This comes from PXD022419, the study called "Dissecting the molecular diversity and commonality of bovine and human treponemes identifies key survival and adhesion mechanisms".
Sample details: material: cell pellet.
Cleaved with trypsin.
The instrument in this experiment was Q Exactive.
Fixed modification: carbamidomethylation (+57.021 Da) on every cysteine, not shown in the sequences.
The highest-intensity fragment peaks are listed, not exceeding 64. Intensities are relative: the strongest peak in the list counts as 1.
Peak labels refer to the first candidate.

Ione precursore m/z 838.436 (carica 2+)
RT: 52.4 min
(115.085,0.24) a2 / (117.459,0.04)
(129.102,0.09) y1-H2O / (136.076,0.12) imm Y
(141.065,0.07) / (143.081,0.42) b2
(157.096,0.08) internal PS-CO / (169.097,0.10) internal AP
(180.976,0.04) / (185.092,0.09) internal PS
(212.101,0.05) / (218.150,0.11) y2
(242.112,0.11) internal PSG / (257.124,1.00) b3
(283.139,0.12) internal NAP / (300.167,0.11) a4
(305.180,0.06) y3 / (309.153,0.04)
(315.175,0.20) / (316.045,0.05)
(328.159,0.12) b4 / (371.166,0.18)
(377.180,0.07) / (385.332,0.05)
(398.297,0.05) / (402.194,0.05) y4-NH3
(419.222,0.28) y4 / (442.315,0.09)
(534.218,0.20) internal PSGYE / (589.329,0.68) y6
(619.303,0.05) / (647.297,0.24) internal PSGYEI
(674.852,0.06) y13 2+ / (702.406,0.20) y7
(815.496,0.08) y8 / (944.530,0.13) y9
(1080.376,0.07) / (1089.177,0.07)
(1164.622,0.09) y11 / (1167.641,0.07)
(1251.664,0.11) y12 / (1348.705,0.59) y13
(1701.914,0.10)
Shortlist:
1) AANAPSGYEIIGINSAK [99%]
PTMs: none; Chemical formula: C73H118N20O25; Calculated mass: 1674.8577 Da; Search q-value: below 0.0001; Neutral mass: 1674.857 Da; Stretches of unproven order: G7-Y8, G12-I13, A16-K17